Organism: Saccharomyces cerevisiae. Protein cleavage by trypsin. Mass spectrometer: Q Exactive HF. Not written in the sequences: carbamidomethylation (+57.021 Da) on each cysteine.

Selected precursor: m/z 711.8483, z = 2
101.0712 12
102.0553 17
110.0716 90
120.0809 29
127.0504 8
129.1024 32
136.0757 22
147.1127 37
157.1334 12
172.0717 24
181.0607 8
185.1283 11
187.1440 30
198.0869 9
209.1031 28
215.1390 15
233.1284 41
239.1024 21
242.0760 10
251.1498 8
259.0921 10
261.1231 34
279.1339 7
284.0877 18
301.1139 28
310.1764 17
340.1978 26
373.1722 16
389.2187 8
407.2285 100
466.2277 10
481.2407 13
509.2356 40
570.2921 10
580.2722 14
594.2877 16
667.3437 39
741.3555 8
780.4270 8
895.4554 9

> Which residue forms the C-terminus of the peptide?
That is lysine (K).

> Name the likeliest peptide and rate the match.
NGEQVDIPYPYK
How sure: 99%

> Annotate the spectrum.
- Q immonium, 101.0712
- E immonium, 102.0553
- y1-H2O+, 129.1024
- Y immonium, 136.0757
- y1+, 147.1127
- b2+, 172.0717
- b3-NH3+, 284.0877
- b3+, 301.1139
- y2+, 310.1764
- y3-H2O+, 389.2187
- y3+, 407.2285
- y4+, 570.2921
- y5+, 667.3437
- y6+, 780.4270
- y7+, 895.4554